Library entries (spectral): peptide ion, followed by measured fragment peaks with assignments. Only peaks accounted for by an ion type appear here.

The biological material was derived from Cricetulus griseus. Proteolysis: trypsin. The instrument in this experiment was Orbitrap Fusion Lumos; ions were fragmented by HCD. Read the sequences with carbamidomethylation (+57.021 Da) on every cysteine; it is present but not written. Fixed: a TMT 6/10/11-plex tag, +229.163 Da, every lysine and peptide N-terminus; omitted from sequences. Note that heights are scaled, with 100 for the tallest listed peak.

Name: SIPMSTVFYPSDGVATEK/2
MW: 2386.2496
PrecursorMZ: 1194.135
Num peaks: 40
136.076 4 immonium Y
201.106 6 int(PM-CO)
229.101 8 int(PM)
230.171 73 cleaved tag
289.208 22 a1
316.133 9 int(PMS)
317.203 100 b1
376.277 33 y1
402.292 51 a2
412.276 11 b2-H2O
417.181 5 int(PMST)
430.287 68 b2
456.210 4 int(PSDGV)
505.319 14 y2
516.250 4 int(PMSTV)
527.340 4 b3
606.367 19 y3
630.385 6 a4
658.380 11 b4
663.318 5 int(PMSTVF)
677.404 22 y4
745.413 12 b5
818.465 4 a6
828.449 8 b6-H2O
833.493 32 y6
846.460 17 b6
927.516 7 b7-H2O
945.528 19 b7
948.520 6 y7
1035.557 4 y8
1064.598 5 a8
1092.597 15 b8
1114.593 4 y9-H2O
1132.604 40 y9
1227.666 4 a9
1255.659 4 b9
1256.667 4 b9 isotope
1295.667 10 y10
1442.737 5 y11
1443.739 6 y11 isotope
Match probability: 99%

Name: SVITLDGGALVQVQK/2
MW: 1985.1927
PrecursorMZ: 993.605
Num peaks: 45
228.134 6 int(VQ)
230.170 100 cleaved tag
289.208 15 a1
299.172 5 int(GGAL)
301.115 6 int(DGGA)
317.203 64 b1
376.276 44 y1
388.276 38 a2
398.261 10 b2-H2O
416.271 92 b2
486.325 4 y2-H2O
487.309 9 y2-NH3
501.361 16 a3
504.335 46 y2
529.355 65 b3
586.377 12 y3-NH3
602.407 7 a4
603.403 38 y3
612.392 16 b4-H2O
630.403 53 b4
713.451 4 y4-H2O
714.435 12 y4-NH3
715.492 5 a5
725.476 10 b5-H2O
731.462 40 y4
743.487 17 b5
830.530 23 y5
840.503 4 b6-H2O
858.514 60 b6
915.536 11 b7
943.615 14 y6
972.557 35 b8
1014.652 6 y7
1015.599 10 a9
1025.584 4 b9-H2O
1043.594 57 b9
1071.673 6 y8
1128.693 37 y9
1156.678 37 b10
1243.722 16 y10
1255.747 20 b11
1356.806 9 y11
1383.806 11 b12
1457.853 13 y12
1570.938 6 y13
Match probability: 99%

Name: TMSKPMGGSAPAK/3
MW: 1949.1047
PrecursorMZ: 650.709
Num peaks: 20
230.170 100 cleaved tag
303.223 7 a1
331.218 15 b1
376.277 28 y1
447.312 7 y2
453.778 17 b4++
462.258 10 b2
474.267 5 y8++
544.366 58 y3
549.291 7 b3
615.403 11 y4
645.040 7 precursor-NH3+++
668.363 8 b9++
702.430 5 y5
703.880 6 b10++
759.456 8 y6
816.478 15 y7
906.548 8 b4
947.519 5 y8
1044.571 29 y9
Match probability: 99%

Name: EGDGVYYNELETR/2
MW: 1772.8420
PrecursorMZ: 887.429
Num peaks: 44
136.076 32 immonium Y
158.092 10 y1-NH3
175.119 32 y1
226.082 4 int(NE-H2O)
230.170 46 cleaved tag
243.134 5 int(EL)
244.093 12 int(NE)
259.140 17 y2-NH3
276.167 69 y2
278.114 10 int(YN)
331.218 22 a1
357.177 6 int(NEL)
359.213 24 b1
405.209 4 y3
407.156 7 int(YNE)
416.234 7 b2
441.177 4 int(YYN)
501.267 4 y4-NH3
518.293 24 y4
531.261 65 b3
588.283 26 b4
647.337 6 y5
659.356 30 a5
687.351 61 b5
744.352 8 y6-NH3
761.379 10 y6
822.420 11 a6
850.414 72 b6
878.426 8 precursor-H2O++
878.916 5 precursor-NH3++
924.442 15 y7
985.483 6 a7
1013.477 23 b7
1087.506 19 y8
1127.520 18 b8
1186.574 6 y9
1226.570 5 y10-NH3
1228.568 9 a9
1243.595 100 y10
1256.564 30 b9
1358.621 4 y11
1369.641 4 b10
1415.645 27 y12
1498.694 7 b11
Match probability: 99%

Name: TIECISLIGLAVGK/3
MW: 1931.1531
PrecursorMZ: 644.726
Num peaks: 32
133.043 6 immonium C(cam)
143.118 6 int(IG-CO)
171.113 7 int(IG)
173.129 3 int(IS-CO)
183.113 4 int(IS-H2O)
201.124 4 int(IS)
230.171 31 cleaved tag
242.150 5 int(GLA)
284.197 5 int(LIG)
331.219 4 b1
376.277 30 y1
433.298 100 y2
444.303 12 b2
532.367 66 y3
573.346 38 b3
603.404 47 y4
705.382 7 a4
715.366 3 b4-H2O
716.488 10 y5
733.377 58 b4
773.510 36 y6
818.466 7 a5
846.461 27 b5
886.594 7 y7
905.499 3 a6
915.482 71 b6-H2O
933.493 64 b6
1018.582 8 a7
1028.567 24 b7-H2O
1046.577 42 b7
1159.662 7 b8
1216.682 23 b9
Match probability: 99%

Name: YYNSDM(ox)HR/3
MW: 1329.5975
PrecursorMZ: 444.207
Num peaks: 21
136.076 49 immonium Y
156.593 7 y2++
158.092 7 y1-NH3
175.119 46 y1
230.170 100 cleaved tag
294.168 3 y2-H2O
295.152 4 y2-NH3
312.178 20 y2
365.240 31 a1
393.234 76 b1
395.216 27 y3-CH4SO
459.213 5 y3
510.243 12 y4-CH4SO
528.303 17 a2
556.298 39 b2
597.275 12 y5-CH4SO
642.346 4 a3
670.341 14 b3
711.319 4 y6-CH4SO
855.375 7 b5-NH3
872.400 4 b5
Match probability: 99%